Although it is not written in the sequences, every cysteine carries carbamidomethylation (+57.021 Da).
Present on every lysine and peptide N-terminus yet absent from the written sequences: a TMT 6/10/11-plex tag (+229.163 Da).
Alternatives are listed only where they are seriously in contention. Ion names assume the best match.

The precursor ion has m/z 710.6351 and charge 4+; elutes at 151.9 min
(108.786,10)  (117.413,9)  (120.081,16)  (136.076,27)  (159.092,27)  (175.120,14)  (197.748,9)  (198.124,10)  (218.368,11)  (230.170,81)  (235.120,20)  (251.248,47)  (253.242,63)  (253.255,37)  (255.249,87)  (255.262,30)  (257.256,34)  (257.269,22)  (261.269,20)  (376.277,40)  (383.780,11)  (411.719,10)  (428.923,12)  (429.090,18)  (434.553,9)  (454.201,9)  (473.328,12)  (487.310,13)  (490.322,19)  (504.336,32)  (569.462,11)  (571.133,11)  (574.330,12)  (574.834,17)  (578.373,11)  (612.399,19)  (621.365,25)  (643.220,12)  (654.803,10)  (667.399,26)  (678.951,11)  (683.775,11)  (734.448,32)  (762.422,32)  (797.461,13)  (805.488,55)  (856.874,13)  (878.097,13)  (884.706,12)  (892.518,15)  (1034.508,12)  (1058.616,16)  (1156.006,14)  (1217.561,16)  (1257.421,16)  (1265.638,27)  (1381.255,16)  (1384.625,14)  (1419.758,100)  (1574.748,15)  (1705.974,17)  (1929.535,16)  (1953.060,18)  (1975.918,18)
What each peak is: y1 376.277; y2 504.336; y3 667.399; y5 892.518; b2 490.322; b3 621.365; b4 734.448; b5 805.488; y2-NH3 487.310; F immonium 120.081; Y immonium 136.076; W immonium 159.092; tag ion 230.170
Match: FIMLAPPAPHSPWMAAPQYQK [0.90]
Modified residues: only the fixed ones; Chemical formula: C129[13C]8H205N29[15N]2O30S2; Calculated monoisotopic mass: 2838.5119 Da; Mass error: -0.2 ppm; Explained intensity: 28%; Bonds covered: 8 of 20; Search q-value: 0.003; Source protein: Glucosamine (N-acetyl)-6-sulfatase (Sanfilippo disease IIID), b (A0A3Q2DRH2); Taxon: Cyprinodon variegatus; Measured neutral mass: 2838.511 Da

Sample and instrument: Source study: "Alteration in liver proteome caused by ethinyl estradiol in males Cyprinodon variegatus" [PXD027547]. Taxonomy: Cyprinodon variegatus. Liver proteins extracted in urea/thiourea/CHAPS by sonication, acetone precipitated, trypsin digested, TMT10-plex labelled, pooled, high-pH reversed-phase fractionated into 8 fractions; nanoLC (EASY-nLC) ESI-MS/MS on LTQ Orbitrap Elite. Protein digestion was performed with trypsin. The instrument used was LTQ Orbitrap Elite.